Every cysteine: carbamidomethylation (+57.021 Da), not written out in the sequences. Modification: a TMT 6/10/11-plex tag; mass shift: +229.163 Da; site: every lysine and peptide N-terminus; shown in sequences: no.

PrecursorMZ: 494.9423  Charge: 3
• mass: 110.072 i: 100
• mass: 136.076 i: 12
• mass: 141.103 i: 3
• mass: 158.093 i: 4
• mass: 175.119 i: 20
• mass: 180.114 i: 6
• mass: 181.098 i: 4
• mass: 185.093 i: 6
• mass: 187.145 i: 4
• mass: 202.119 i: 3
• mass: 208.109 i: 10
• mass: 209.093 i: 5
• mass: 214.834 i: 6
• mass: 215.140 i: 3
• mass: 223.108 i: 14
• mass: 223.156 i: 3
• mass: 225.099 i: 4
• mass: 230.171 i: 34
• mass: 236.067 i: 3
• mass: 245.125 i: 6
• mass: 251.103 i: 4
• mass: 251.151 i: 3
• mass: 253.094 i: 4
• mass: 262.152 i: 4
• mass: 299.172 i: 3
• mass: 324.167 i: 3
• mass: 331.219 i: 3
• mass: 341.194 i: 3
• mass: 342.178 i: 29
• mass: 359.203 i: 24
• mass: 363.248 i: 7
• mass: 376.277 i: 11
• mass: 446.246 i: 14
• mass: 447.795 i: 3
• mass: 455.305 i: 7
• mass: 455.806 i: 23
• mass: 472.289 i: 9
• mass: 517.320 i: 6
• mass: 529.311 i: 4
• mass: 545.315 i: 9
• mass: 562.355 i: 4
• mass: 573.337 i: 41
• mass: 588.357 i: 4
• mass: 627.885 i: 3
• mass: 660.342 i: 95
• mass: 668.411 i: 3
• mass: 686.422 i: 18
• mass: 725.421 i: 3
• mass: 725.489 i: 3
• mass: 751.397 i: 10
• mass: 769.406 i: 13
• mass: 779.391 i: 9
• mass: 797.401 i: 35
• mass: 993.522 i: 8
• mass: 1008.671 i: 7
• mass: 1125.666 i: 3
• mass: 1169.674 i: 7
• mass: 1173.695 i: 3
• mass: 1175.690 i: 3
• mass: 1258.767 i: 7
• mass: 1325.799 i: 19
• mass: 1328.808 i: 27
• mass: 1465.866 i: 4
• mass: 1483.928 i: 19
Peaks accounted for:
  175.119 y1
  262.152 y2
  359.203 y3
  472.289 y4
  573.337 y5
  686.422 y6
  446.246 b2
  545.315 b3
  660.342 b4
  797.401 b5
  158.093 y1-NH3
  245.125 y2-NH3
  341.194 y3-H2O
  342.178 y3-NH3
  668.411 y6-H2O
  779.391 b5-H2O
  993.522 b7-H2O
  331.219 a1
  517.320 a3
  769.406 a5
  185.093 int. PS
  187.145 int. LT-CO
  215.140 int. LT
  223.156 int. HL-CO
  225.099 int. DH-CO
  251.151 int. HL
  253.094 int. DH
  110.072 H immonium
  230.171 cleaved tag
Top candidate: ESVDHLTIPSR
Reliability: 0.99
PTMs: only the fixed ones | Chemical formula: C61[13C]4H108N17[15N]O21 | Monoisotopic mass: 1481.8041 Da | Error: +0.7 ppm | Cleavages seen: 9 of 10 | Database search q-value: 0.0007 | Protein: Isoleucine--tRNA ligase, cytoplasmic (IARS1, P41252) | Location: 501-511 | Taxon: Homo sapiens | Precursor neutral mass: 1481.805 Da

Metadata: The analysed material came from Homo sapiens. Experimental condition: strain: iPSC line with NKX2-1 GFP and SFTPC tdTomato reporters; material: iPSC-derived alveolar epithelial type 2 cells; genotype: doxycycline-inducible KRAS G12D in AAVS1; extract: whole proteome; tmt mix: doxycycline vs vehicle. Proteins were cut into peptides with trypsin. MS used: Q Exactive HF-X. The software merged each recognised isotope cluster into one peak at charge 1.